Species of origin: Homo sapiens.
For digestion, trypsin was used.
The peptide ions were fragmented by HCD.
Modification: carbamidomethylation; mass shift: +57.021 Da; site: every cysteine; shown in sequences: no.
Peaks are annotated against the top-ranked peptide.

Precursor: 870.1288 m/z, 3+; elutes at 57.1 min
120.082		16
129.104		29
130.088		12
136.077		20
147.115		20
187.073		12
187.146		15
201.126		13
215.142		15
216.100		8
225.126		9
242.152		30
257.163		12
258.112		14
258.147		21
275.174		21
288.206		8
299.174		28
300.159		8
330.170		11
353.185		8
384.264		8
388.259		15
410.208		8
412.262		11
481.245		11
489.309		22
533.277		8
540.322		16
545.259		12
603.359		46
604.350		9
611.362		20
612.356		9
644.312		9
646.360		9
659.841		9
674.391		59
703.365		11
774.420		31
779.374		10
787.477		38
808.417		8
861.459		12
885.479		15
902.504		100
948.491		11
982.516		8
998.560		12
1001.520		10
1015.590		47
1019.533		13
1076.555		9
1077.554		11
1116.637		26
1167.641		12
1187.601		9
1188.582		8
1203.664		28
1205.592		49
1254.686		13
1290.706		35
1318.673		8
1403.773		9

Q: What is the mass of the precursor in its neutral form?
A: 2607.365 Da, obtained as 3 × (m/z − 1.00728).

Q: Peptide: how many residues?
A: 25 residues long.

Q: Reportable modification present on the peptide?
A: None to report.

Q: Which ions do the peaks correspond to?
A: 147.115 y1; 275.174 y2; 388.259 y3; 489.309 y4; 603.359 y5; 674.391 y6; 787.477 y7; 902.504 y8; 1015.590 y9; 1116.637 y10; 1203.664 y11; 1290.706 y12; 242.152 b2; 299.174 b3; 412.262 b4; 540.322 b5; 611.362 b6; 774.420 b7; 861.459 b8; 948.491 b9; 1019.533 b10; 1076.555 b11; 1205.592 b12; 1318.673 b13; 129.104 y1-H2O; 130.088 y1-NH3; 257.163 y2-H2O; 258.147 y2-NH3; 885.479 y8-NH3; 998.560 y9-NH3; 225.126 b2-NH3; 1001.520 b10-H2O; 384.264 a4; 187.073 GE internal; 187.146 TL-CO internal; 201.126 LS internal; 215.142 TL internal; 216.100 NT internal; 258.112 AGE internal; 300.159 GEL internal; 330.170 ELS internal; 136.077 immonium Y; 1077.554 b11 13C

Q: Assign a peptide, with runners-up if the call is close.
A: LQGLQAYSSAGELSSTLDLANTLQK
Confidence in the match: almost certain

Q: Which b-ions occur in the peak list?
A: b2, b3, b4, b5, b6, b7, b8, b9, b10, b11, b12 and b13.

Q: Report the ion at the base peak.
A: m/z 902.504 is labelled y8, which refers to the last 8 residues (DLANTLQK), charge 1+.

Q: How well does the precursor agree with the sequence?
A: Theoretical m/z 870.1203; mass error +9.7 ppm.

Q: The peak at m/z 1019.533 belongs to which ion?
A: mz=1019.533; ion=b10; description=the first 10 residues (LQGLQAYSSA), charge 1+